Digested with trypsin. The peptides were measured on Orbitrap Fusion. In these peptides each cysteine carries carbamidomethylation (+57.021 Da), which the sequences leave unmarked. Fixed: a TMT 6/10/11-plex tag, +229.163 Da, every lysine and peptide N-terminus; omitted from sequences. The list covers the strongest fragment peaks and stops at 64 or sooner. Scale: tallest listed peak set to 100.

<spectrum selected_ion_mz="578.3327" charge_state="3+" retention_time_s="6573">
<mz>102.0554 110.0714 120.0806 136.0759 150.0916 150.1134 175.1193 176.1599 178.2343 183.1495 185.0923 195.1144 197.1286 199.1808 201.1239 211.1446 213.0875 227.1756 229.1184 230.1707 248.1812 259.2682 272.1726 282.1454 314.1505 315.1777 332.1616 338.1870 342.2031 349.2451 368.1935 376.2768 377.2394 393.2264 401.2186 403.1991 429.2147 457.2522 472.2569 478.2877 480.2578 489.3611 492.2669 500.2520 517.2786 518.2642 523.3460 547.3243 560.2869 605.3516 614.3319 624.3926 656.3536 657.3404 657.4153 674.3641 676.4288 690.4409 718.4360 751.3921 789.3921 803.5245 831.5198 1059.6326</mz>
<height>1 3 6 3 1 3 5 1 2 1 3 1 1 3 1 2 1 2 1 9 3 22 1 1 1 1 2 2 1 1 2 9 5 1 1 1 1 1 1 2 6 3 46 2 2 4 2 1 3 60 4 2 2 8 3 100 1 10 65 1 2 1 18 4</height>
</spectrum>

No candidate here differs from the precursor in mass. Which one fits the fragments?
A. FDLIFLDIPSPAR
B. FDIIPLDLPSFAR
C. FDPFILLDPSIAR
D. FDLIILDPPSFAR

Which one? D, FDLIILDPPSFAR. b and y ions matched in the spectrum: 5 for A, 7 for B, 3 for C and 11 for D.

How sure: 99%
Fragment ions:
- imm F, 120.0806
- y1, 175.1193
- int(PS), 185.0923
- int(PP), 195.1144
- int(LI-28), 199.1808
- int(DL-28), 201.1239
- int(DP), 213.0875
- int(LI), 227.1756
- int(DL), 229.1184
- whole tag, 230.1707
- int(PPS), 282.1454
- int(PSF-18), 314.1505
- int(PSF), 332.1616
- int(DLI), 342.2031
- a1, 349.2451
- b1, 377.2394
- y3, 393.2264
- int(PSFA), 403.1991
- int(PPSF), 429.2147
- y4, 480.2578
- b2, 492.2669
- int(PPSFA), 500.2520
- y5-17, 560.2869
- b3, 605.3516
- y6-18, 656.3536
- y6-17, 657.3404
- y6, 674.3641
- a4, 690.4409
- b4, 718.4360
- y7, 789.3921
- a5, 803.5245
- b5, 831.5198
- b7, 1059.6326